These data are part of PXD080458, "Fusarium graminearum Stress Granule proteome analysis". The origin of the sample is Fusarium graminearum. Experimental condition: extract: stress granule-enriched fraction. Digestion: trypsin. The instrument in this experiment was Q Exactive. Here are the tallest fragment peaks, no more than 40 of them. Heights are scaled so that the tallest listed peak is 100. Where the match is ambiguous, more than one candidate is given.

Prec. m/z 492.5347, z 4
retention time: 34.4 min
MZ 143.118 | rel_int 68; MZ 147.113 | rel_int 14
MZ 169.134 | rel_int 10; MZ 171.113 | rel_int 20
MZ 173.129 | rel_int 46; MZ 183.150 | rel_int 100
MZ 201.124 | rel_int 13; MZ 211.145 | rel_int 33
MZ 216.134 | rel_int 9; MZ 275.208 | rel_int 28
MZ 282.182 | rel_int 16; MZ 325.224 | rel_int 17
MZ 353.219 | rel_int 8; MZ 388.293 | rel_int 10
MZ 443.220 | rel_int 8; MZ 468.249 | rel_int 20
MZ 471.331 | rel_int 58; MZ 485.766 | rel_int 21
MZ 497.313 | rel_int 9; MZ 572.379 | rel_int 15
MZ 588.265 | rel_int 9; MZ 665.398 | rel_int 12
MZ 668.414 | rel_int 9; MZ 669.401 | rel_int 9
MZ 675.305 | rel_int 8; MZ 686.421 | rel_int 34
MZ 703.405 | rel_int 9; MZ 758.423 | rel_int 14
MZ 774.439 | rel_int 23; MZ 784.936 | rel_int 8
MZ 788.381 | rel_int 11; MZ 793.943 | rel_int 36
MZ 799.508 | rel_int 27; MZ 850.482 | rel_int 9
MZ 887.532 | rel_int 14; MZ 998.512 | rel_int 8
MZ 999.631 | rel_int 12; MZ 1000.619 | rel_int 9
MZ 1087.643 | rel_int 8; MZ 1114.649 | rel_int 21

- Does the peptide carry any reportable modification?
  No reportable modification.

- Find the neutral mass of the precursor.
  1966.110 Da, i.e. (m/z − 1.00728) × 4.

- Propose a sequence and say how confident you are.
    AVPIAADSKDSILNTPVKK, 0.99

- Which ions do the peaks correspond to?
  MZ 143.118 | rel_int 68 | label a2; MZ 147.113 | rel_int 14 | label y1
MZ 169.134 | rel_int 10 | label ?; MZ 171.113 | rel_int 20 | label b2
MZ 173.129 | rel_int 46 | label internal SI-CO; MZ 183.150 | rel_int 100 | label internal PI-CO
MZ 201.124 | rel_int 13 | label internal SI; MZ 211.145 | rel_int 33 | label internal PI
MZ 216.134 | rel_int 9 | label internal SK; MZ 275.208 | rel_int 28 | label y2
MZ 282.182 | rel_int 16 | label internal PIA; MZ 325.224 | rel_int 17 | label internal PVK
MZ 353.219 | rel_int 8 | label internal PIAA; MZ 388.293 | rel_int 10 | label ?
MZ 443.220 | rel_int 8 | label ?; MZ 468.249 | rel_int 20 | label internal PIAAD
MZ 471.331 | rel_int 58 | label y4; MZ 485.766 | rel_int 21 | label ?
MZ 497.313 | rel_int 9 | label ?; MZ 572.379 | rel_int 15 | label y5
MZ 588.265 | rel_int 9 | label ?; MZ 665.398 | rel_int 12 | label y12 2+
MZ 668.414 | rel_int 9 | label y6-H2O; MZ 669.401 | rel_int 9 | label y6-NH3
MZ 675.305 | rel_int 8 | label ?; MZ 686.421 | rel_int 34 | label y6
MZ 703.405 | rel_int 9 | label ?; MZ 758.423 | rel_int 14 | label y14 2+
MZ 774.439 | rel_int 23 | label ?; MZ 784.936 | rel_int 8 | label y15-H2O 2+
MZ 788.381 | rel_int 11 | label ?; MZ 793.943 | rel_int 36 | label y15 2+
MZ 799.508 | rel_int 27 | label y7; MZ 850.482 | rel_int 9 | label y16 2+
MZ 887.532 | rel_int 14 | label ?; MZ 998.512 | rel_int 8 | label ?
MZ 999.631 | rel_int 12 | label y9; MZ 1000.619 | rel_int 9 | label ?
MZ 1087.643 | rel_int 8 | label ?; MZ 1114.649 | rel_int 21 | label y10

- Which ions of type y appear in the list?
  y1, y2, y4, y5, y6, y7, y9, y10, y12, y14, y15 and y16.